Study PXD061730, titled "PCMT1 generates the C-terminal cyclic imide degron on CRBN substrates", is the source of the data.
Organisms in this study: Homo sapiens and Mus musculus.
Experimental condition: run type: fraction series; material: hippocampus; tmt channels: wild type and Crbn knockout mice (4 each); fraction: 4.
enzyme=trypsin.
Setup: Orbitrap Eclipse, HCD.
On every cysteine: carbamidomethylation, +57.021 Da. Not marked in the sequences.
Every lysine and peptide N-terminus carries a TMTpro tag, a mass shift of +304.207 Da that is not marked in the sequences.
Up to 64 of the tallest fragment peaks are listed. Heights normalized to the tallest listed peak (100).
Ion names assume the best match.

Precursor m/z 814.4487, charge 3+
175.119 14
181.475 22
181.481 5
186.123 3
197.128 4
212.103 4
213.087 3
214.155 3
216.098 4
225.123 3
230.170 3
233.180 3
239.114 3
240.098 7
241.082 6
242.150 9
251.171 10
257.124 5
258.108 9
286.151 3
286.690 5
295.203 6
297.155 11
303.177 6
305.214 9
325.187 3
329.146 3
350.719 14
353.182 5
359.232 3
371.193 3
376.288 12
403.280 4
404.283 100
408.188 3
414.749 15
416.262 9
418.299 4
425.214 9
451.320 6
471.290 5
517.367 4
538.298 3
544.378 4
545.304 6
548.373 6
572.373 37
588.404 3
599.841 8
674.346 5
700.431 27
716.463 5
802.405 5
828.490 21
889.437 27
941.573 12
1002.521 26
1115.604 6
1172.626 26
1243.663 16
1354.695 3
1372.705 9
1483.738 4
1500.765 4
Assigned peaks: 175.119 is y1, 303.177 is y2, 416.262 is y3, 545.304 is y4, 674.346 is y5, 802.405 is y6, 889.437 is y7, 1002.521 is y8, 1115.604 is y9, 1172.626 is y10, 1243.663 is y11, 1372.705 is y12, 1500.765 is y13, 404.283 is b1, 572.373 is b3, 700.431 is b4, 828.490 is b5, 941.573 is b6, 286.151 is y2-NH3, 1354.695 is y12-H2O, 1483.738 is y13-NH3, 376.288 is a1, 544.378 is a3, 214.155 is internal-QL-CO, 216.098 is internal-SQ, 240.098 is internal-QE-H2O, 242.150 is internal-QL, 257.124 is internal-QQ, 258.108 is internal-QE, 297.155 is internal-PAQ, 329.146 is internal-QEA, 353.182 is internal-LQE-H2O, 371.193 is internal-LQE, 425.214 is internal-PAQQ, 538.298 is internal-PAQQL, 305.214 is whole tag
Peptide matches:
1) VPAQQLQEAGILSQEELQR, very strong
PTMs: only the fixed ones; Molecular formula: C99[13C]7H178N28[15N]2O35; Intensity explained: 74%; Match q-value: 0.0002; Protein: Plectin (Plec, Q9QXS1); Residues: 2797-2815; Precursor neutral mass: 2440.324 Da